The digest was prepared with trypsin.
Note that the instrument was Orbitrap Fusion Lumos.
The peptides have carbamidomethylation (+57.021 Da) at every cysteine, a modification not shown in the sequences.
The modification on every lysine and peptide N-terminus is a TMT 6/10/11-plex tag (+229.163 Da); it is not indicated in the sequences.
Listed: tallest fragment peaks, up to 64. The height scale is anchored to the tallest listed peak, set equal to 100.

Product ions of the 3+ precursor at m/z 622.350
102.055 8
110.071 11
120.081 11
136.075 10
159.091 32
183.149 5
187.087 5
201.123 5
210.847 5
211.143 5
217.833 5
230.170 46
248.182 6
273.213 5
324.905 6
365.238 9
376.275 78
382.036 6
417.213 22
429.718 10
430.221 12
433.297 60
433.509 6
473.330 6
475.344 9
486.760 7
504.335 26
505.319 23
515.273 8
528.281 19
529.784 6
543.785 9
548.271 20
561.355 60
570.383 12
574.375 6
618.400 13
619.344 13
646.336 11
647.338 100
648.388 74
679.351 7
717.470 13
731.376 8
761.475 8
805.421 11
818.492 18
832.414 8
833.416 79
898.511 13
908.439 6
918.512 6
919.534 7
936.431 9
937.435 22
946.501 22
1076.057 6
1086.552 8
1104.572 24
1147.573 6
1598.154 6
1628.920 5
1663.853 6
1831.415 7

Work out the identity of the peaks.
376.28 (y1), 433.30 (y2), 504.34 (y3), 561.36 (y4), 648.39 (y5), 761.48 (y6), 818.49 (y7), 919.53 (y8), 548.27 (b3), 647.34 (b4), 833.42 (b5), 946.50 (b6), 1104.57 (b8), 1086.55 (b8-H2O), 619.34 (a4), 805.42 (a5), 918.51 (a6), 201.12 (int(TV)), 159.09 (immonium W), 230.17 (whole tag)

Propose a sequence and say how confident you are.
* GCTVWLTGLSGAGK: confident, 99%

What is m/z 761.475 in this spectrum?
m/z 761.475: y6, the last 6 residues (LSGAGK), charge 1+.

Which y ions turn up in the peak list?
y1, y2, y3, y4, y5, y6, y7 and y8.